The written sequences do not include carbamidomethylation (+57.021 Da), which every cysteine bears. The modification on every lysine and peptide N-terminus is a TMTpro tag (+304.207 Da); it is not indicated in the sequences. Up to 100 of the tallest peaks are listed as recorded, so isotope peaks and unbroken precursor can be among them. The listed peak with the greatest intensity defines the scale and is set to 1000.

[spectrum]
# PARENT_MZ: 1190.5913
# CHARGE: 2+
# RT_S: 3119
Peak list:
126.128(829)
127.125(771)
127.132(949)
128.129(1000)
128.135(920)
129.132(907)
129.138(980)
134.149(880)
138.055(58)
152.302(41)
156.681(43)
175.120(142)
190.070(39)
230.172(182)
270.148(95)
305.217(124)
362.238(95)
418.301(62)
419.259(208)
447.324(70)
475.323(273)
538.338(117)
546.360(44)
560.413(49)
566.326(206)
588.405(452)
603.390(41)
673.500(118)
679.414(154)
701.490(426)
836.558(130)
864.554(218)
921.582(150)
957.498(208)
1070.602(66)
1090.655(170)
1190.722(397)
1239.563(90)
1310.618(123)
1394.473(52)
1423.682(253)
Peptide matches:
1. NFLYDIAGCSGNFTVQNR	probable
Modified residues: only the fixed ones
Explained intensity: 72%
Bond coverage: 6 of 17
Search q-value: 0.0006
Neutral mass: 2379.168 Da
Order not fixed by the main ion series: Y4-D5, I6-A7, G8-N17
Matched peaks: 175.12 -> y1, 1239.56 -> y11, 1423.68 -> y13, 419.26 -> b1, 566.33 -> b2, 679.41 -> b3, 957.50 -> b5, 538.34 -> a2, 305.22 -> intact tag, 126.13 -> tag reporter, 127.13 -> tag reporter, 127.13 -> tag reporter, 128.13 -> tag reporter, 128.14 -> tag reporter, 129.13 -> tag reporter, 129.14 -> tag reporter, 134.15 -> tag reporter

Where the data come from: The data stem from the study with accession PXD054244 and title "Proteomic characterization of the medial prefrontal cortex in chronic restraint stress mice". Taxonomy: Mus musculus. Experimental condition: material: medial prefrontal cortex. Enzyme: trypsin. Spectrometer: Orbitrap Fusion Lumos.